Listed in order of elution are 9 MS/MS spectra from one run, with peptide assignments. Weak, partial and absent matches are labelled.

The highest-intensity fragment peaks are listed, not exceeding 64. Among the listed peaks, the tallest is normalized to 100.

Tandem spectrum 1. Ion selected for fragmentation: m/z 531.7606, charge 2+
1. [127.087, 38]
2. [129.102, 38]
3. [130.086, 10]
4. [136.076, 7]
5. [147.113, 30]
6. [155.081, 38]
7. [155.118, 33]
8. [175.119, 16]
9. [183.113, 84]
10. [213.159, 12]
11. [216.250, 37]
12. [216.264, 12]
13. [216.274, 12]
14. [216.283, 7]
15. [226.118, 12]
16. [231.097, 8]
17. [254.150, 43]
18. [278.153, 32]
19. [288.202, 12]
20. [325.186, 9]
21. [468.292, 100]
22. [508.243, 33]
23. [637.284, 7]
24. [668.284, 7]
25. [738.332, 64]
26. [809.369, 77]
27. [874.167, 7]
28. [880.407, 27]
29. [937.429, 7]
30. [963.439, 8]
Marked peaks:
| m/z | ion |
|---|---|
| 183.11 | b2 |
| 809.37 | y7 |
| 738.33 | y6 |
| 254.15 | b3 |
| 129.10 | y1-H2O |
| 508.24 | y4 |
| 155.12 | a2 |
| 278.15 | y2 |
| 147.11 | y1 |
| 880.41 | y8 |
| 130.09 | y1-NH3 |
| 325.19 | b4 |
| 231.10 | int(TE) |
| 637.28 | y5 |
| 937.43 | y9 |
Sequence: (+26)-VGAATETEMK
Assignment confidence: fairly confident
PTMs: an acetaldehyde adduct on the N-terminus; Calculated mass: 1061.5063 Da

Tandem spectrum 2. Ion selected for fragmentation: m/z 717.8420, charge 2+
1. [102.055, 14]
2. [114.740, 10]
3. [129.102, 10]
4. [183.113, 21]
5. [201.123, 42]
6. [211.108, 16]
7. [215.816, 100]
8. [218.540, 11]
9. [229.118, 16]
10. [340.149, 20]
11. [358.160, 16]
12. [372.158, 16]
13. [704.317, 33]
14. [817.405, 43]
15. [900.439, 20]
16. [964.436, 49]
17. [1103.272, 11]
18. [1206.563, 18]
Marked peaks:
| m/z | ion |
|---|---|
| 964.44 | y8 |
| 817.41 | y7 |
| 201.12 | a2 |
| 704.32 | y6 |
| 900.44 | y8-CH4SO |
| 340.15 | b3-H2O |
| 1206.56 | y10 |
| 229.12 | b2 |
| 358.16 | b3 |
| 211.11 | b2-H2O |
| 102.06 | a1 |
| 129.10 | y1-H2O |
Sequence: EVEIM(ox)INN(deam)EAQK
Assignment confidence: tentative
Runners-up: EVEIM(ox)IN(deam)NEAQK (doubtful); EVEIM(ox)INNEAQ(deam)K (doubtful)
Positional isomers that this scan does not fully resolve.

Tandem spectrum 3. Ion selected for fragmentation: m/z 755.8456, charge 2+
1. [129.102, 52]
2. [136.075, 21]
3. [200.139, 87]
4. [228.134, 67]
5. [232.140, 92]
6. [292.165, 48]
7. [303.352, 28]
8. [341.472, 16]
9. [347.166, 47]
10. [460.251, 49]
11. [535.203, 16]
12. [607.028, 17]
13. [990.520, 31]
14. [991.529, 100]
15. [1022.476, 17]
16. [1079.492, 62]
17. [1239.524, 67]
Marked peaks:
| m/z | ion |
|---|---|
| 232.14 | y2 |
| 1239.52 | y11 |
| 1079.49 | y10 |
| 460.25 | y4 |
| 347.17 | y3 |
| 1022.48 | y9 |
Sequence: SAIC(cam)GSC(cam)AMIIN(deam)GR
Assignment confidence: fairly confident
PTMs: carbamidomethylation on C4, carbamidomethylation on C7 and deamidation on N12; Calculated mass: 1509.6738 Da

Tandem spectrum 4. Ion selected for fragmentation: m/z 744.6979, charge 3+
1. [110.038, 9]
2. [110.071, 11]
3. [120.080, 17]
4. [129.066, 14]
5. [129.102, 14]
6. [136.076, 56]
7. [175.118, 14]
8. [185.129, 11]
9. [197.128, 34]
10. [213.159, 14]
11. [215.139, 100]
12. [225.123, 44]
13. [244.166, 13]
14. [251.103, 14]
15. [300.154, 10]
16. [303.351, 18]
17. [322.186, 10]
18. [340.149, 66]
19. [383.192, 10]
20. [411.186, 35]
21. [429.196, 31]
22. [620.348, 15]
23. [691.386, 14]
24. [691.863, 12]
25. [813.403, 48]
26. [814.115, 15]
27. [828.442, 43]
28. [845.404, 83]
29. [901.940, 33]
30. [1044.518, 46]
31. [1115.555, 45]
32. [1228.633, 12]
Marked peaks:
| m/z | ion |
|---|---|
| 215.14 | a2 |
| 845.40 | y16^2 |
| 340.15 | b3-H2O |
| 813.40 | y16-CH4SO^2 |
| 1044.52 | y9 |
| 1115.56 | y10 |
| 225.12 | b2-H2O |
| 828.44 | y7 |
| 411.19 | b4-H2O |
| 901.94 | y17^2 |
| 429.20 | b4 |
| 120.08 | immonium F |
| 620.35 | y5 |
| 175.12 | y1 |
| 129.07 | int(AG) |
| 691.39 | y6 |
| 1228.63 | y11 |
| 185.13 | int(AL) |
| 110.07 | immonium H |
| 300.15 | int(IDA) |
| 322.19 | y2 |
Sequence: EIDALGGEM(ox)ALATDHAGIQFR as its M+1 isotope
Assignment confidence: confident
PTMs: oxidation on M9; Calculated mass: 2230.0688 Da

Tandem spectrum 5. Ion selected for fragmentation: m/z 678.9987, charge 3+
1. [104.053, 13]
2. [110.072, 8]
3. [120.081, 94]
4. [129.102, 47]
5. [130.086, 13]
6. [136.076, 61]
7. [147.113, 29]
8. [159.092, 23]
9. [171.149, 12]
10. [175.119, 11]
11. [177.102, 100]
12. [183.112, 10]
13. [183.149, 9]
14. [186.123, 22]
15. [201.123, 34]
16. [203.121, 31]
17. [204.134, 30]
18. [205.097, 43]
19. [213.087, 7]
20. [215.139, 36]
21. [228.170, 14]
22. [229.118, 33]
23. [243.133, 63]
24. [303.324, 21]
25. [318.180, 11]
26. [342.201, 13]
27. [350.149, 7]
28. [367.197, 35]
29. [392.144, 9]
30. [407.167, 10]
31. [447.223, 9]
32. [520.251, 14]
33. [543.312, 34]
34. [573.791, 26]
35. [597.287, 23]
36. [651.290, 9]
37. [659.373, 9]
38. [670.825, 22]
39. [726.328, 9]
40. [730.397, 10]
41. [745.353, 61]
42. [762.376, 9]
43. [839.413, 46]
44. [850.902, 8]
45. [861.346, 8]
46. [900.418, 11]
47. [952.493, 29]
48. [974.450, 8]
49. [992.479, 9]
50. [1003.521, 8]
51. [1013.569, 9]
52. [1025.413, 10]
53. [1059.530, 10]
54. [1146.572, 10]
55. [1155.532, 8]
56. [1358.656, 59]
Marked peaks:
| m/z | ion |
|---|---|
| 177.10 | a2 |
| 120.08 | immonium F |
| 243.13 | int(LE) |
| 136.08 | immonium Y |
| 745.35 | y13^2 |
| 1358.66 | y12 |
| 129.10 | y1-H2O |
| 839.41 | y7 |
| 205.10 | b2 |
| 215.14 | int(LE-CO) |
| 367.20 | y3 |
| 201.12 | int(EV-CO) |
| 229.12 | int(EV) |
| 204.13 | y2 |
| 952.49 | y8 |
| 147.11 | y1 |
| 573.79 | y10^2 |
| 597.29 | y5 |
| 186.12 | y2-H2O |
| 670.83 | y12-H2O^2 |
| 520.25 | int(PDGHI) |
| 104.05 | immonium M |
| 342.20 | int(LEV) |
| 130.09 | y1-NH3 |
| 318.18 | b3 |
| 407.17 | int(PDGH) |
| 1146.57 | y10 |
| 447.22 | b4 |
| 110.07 | immonium H |
| 213.09 | int(PD) |
Sequence: GFLEVMPDGHIVE(me)TEYGK
Assignment confidence: leaning

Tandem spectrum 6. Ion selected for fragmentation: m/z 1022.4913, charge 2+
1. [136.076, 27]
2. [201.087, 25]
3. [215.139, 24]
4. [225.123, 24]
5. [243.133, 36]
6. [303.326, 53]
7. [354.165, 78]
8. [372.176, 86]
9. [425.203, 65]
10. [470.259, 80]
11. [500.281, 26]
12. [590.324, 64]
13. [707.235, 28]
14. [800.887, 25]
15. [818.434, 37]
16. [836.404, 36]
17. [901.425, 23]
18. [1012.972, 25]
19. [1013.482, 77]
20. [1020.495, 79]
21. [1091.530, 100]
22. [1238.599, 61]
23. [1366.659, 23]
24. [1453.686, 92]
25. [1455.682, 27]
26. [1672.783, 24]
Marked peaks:
| m/z | ion |
|---|---|
| 1091.53 | y10 |
| 1453.69 | y13 |
| 372.18 | b3 |
| 1020.50 | y9 |
| 354.17 | b3-H2O |
| 1013.48 | parent-H2O^2 iso1 |
| 425.20 | b4-H2O |
| 590.32 | y5 |
| 1238.60 | y11 |
| 818.43 | y7 |
| 243.13 | b2 |
| 836.40 | y15^2 |
| 800.89 | y14^2 |
| 201.09 | int(EA) |
| 1012.97 | parent-H2O^2 |
| 215.14 | a2 |
| 225.12 | b2-H2O |
| 1366.66 | y12 |
Sequence: ELEAFSQFASDLDEASRK as its M+1 isotope
Assignment confidence: confident
PTMs: none; Calculated mass: 2041.9593 Da

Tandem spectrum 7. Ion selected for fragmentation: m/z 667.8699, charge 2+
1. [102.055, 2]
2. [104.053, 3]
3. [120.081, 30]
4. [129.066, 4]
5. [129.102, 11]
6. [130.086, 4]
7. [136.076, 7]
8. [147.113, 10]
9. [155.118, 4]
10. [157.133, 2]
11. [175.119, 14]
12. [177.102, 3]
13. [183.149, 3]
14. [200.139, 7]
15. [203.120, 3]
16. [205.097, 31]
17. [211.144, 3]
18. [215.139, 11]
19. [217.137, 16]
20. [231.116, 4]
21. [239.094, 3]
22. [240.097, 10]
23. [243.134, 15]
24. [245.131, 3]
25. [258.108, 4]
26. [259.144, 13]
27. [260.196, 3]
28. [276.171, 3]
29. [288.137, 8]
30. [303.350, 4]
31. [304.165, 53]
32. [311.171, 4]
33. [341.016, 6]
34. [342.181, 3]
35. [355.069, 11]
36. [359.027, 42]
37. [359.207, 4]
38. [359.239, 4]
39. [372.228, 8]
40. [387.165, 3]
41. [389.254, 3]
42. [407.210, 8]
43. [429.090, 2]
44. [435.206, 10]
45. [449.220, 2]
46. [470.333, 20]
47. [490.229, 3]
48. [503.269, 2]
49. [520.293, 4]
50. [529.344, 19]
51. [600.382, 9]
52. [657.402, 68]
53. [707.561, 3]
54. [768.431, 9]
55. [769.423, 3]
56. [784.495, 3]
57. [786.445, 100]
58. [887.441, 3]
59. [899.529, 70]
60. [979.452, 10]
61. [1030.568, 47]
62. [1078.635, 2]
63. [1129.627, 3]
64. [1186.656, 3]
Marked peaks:
| m/z | ion |
|---|---|
| 786.45 | y8 |
| 899.53 | y9 |
| 657.40 | y7 |
| 304.17 | b3 |
| 1030.57 | y10 |
| 205.10 | b2 |
| 120.08 | immonium F |
| 529.34 | y5 |
| 217.14 | int(MI-CO) |
| 243.13 | int(IE) |
| 175.12 | y1 |
| 215.14 | int(IE-CO) |
| 240.10 | int(EGA-H2O) |
| 435.21 | b4 |
| 768.43 | y8-H2O |
| 600.38 | y6 |
| 407.21 | a4 |
| 288.14 | int(GVM) |
| 359.24 | y3 |
| 129.07 | int(GA) |
| 231.12 | int(VM) |
| 258.11 | int(EGA) |
| 1186.66 | y12 |
| 276.17 | a3 |
| 245.13 | int(MI) |
| 104.05 | immonium M |
| 177.10 | a2 |
| 1129.63 | y11 |
| 769.42 | y8-NH3 |
| 203.12 | int(VM-CO) |
| 102.06 | immonium E |
Sequence: FGVMIEGAGLALR as its M+1 isotope
Assignment confidence: confident
PTMs: none; Calculated mass: 1332.7224 Da

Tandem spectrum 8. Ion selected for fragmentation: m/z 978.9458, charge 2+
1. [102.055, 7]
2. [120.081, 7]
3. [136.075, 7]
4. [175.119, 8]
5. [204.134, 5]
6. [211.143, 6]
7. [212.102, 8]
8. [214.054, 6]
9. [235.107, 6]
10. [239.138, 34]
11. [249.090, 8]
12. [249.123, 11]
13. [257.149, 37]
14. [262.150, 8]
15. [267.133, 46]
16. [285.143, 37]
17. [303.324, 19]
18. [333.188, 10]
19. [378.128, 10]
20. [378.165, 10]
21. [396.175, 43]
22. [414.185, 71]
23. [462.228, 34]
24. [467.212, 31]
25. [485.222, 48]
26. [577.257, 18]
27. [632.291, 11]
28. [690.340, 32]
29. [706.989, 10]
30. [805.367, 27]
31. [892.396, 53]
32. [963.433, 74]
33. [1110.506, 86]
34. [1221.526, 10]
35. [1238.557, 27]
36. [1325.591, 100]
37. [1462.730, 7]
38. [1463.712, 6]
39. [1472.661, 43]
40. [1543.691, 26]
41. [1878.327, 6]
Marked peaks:
| m/z | ion |
|---|---|
| 1325.59 | y12 |
| 1110.51 | y10 |
| 963.43 | y9 |
| 414.19 | b3 |
| 892.40 | y8 |
| 485.22 | b4 |
| 267.13 | b2-H2O |
| 396.18 | b3-H2O |
| 1472.66 | y13 |
| 285.14 | b2 |
| 257.15 | a2 |
| 462.23 | y4 |
| 690.34 | y6 |
| 467.21 | b4-H2O |
| 805.37 | y7 |
| 1238.56 | y11 |
| 1543.69 | y14 |
| 577.26 | y5 |
| 632.29 | b5 |
| 333.19 | y3 |
| 1221.53 | y11-NH3 |
| 175.12 | y1 |
| 262.15 | y2 |
| 102.06 | immonium E |
| 120.08 | immonium F |
| 235.11 | int(FS) |
Sequence: (ac)-ELEAFSQFASDLDEASR
Assignment confidence: leaning

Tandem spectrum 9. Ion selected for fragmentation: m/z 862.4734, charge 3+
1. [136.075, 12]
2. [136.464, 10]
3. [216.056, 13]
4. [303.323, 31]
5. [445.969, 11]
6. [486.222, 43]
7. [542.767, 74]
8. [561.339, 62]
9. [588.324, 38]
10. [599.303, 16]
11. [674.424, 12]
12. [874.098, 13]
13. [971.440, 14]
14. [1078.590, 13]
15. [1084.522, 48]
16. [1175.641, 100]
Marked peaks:
| m/z | ion |
|---|---|
| 1175.64 | y11 |
| 542.77 | b10^2 |
| 561.34 | y5 |
| 1084.52 | b10 |
| 588.32 | y11^2 |
| 599.30 | b11^2 |
| 971.44 | b9 |
| 1078.59 | y10 |
| 674.42 | y6 |
Sequence: NGGKEENIELILVPGAFELPFGLK as its M+1 isotope
Assignment confidence: fairly confident
PTMs: none; Calculated mass: 2583.3948 Da

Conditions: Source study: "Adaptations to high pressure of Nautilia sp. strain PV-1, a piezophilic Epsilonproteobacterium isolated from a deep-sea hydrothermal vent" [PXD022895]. The biological source of the sample is Nautilia sp. PV-1. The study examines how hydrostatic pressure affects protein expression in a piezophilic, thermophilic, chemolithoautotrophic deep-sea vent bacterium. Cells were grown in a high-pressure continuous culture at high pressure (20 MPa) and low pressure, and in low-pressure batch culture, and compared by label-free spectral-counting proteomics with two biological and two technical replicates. Protein digestion was performed with trypsin. Analysis was carried out on Q Exactive HF.